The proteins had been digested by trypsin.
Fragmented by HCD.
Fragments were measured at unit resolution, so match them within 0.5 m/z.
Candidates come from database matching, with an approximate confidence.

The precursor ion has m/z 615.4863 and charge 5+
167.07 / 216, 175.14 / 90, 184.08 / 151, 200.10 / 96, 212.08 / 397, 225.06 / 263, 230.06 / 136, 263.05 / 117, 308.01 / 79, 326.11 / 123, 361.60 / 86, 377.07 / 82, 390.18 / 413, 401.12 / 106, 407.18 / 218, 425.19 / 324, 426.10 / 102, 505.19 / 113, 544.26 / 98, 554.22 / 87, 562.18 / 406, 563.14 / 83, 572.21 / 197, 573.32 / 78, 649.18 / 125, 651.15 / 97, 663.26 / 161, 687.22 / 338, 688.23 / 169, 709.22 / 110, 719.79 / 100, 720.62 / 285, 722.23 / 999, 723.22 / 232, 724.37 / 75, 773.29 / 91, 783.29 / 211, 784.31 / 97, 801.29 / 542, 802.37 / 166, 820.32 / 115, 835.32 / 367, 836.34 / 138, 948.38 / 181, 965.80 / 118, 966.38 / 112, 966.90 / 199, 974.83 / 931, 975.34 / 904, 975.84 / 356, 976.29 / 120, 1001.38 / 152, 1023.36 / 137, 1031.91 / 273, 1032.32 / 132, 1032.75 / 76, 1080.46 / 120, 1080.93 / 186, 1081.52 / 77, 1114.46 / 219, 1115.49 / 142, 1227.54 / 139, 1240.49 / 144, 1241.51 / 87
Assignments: y1 +R at 175.14; y3 +NT at 390.18; y4 +D at 505.19; y5 +G at 562.18; y6 +C(cam) at 722.23; y6++ at 361.60; y7 +L at 835.32; y8 +L at 948.38; y10 +YE at 1240.49; y13++ +RKD at 820.32; y16++ +PDD(-h2o) at 974.83; y17++ +N at 1031.91; y18++ +P at 1080.93; y18+++ at 720.62; b2 +HS at 225.06; b3 +T at 326.11; b4 +V at 425.19; b5 +F at 572.21; b6 +D at 687.22; b7 +N at 801.29; b7++ at 401.12; b3-H2O at 308.01; b4-H2O at 407.18; b5-H2O at 554.22; b7-H2O at 783.29; a7 at 773.29; a5 or y5-H2O at 544.26; b4 13C at 426.10; y5 13C at 563.14; b5 13C at 573.32; b6 13C at 688.23; y6 13C at 723.22; b7 13C at 802.37; y7 13C at 836.34; y10 13C at 1241.51
Putative peptide: HSTVFDNLPNPDD(-h2o)RKDYELLC(cam)GDNTR
Match confidence: 35%
Also possible: HSTVFDNLPNPD(-h2o)DRKDYELLC(cam)GDNTR [35%]; HSTVFDNLPNPDDRKD(-h2o)YELLC(cam)GDNTR [10%]; other [20%]
The fragments leave the site open.
Measured neutral mass: 3072.395 Da